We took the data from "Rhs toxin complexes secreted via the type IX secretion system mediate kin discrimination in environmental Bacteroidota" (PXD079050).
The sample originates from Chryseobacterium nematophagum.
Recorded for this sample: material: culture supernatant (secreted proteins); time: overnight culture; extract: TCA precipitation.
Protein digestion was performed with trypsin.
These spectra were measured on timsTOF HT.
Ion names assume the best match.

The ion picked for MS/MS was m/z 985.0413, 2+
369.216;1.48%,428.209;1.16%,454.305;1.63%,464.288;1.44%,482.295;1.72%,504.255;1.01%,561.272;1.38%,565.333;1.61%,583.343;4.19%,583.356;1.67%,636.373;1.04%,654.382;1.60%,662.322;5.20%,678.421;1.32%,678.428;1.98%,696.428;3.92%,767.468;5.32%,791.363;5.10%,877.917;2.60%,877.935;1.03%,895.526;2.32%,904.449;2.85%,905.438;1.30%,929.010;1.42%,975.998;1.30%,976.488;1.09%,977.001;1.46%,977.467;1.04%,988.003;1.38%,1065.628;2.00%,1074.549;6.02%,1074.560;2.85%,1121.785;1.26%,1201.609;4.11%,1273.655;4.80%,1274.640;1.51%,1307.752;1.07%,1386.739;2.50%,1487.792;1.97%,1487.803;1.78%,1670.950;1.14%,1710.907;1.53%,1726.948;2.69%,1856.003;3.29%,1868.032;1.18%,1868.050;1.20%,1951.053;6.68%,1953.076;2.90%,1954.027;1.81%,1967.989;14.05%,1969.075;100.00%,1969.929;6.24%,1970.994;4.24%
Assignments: y5 = 504.255; y6 +G = 561.272; y7 +T = 662.322; y8 +E = 791.363; y9 +L = 904.449; y11 +GL = 1074.549; y13 +AQ = 1273.655; y14 +L = 1386.739; y15 +T = 1487.792; y19 = 1856.003; b4 = 369.216; b5 +I = 482.295; b6 +T = 583.343; b7 +L = 696.428; b8 +A = 767.468; b9 +Q = 895.526; b11 +GL = 1065.628; b13 +LE = 1307.752; b5-H2O = 464.288; b6-H2O = 565.333; b7-H2O = 678.421; a5 = 454.305; p = 1969.075
Candidate: IPASITLAQGLLETGGGQSR - secure, 99%
Formula: C84H145N25O29; Monoisotopic mass: 1968.0640 Da; Error: +2.1 ppm; Explained intensity: 68%; Bonds covered: 12 of 19; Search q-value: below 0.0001; Neutral mass: 1968.068 Da; Order not shown by the fragments: P2-S4, G10-L11, G16-R20